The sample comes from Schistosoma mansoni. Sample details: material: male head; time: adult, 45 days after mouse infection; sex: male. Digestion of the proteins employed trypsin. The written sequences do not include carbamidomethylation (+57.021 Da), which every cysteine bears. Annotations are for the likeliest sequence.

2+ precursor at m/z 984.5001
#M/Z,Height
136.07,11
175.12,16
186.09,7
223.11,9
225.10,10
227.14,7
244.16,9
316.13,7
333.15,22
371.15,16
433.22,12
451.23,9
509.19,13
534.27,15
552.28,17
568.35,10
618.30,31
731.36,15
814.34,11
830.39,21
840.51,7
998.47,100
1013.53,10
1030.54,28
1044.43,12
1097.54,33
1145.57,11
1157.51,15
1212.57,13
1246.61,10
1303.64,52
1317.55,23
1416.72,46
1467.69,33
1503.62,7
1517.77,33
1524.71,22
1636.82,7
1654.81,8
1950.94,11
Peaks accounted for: 175.12 y1, 731.36 y6, 1030.54 y9, 1145.57 y10, 1246.61 y11, 1303.64 y12, 1416.72 y13, 1517.77 y14, 227.14 b2, 451.23 b4, 552.28 b5, 1636.82 y15-18, 433.22 b4-18, 534.27 b5-18
Putative IDs:
1) [Acetyl]-AISHTLGTDSLVSHAFNR [99%]
Chemical formula: C85H134N26O28
Theoretical neutral mass: 1966.9861 Da
Matched intensity: 37%
Bond coverage: 9 of 17
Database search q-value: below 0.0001
Taxon: Schistosoma mansoni
Another precursor seems to contribute: QGFLGPGTDVPAPDMGTGPR (2+), giving 186.09 b2, 333.15 b3, 618.30 y6, 998.47 y10, 1097.54 y11, 1212.57 y12, 1467.69 y15, 1524.71 y16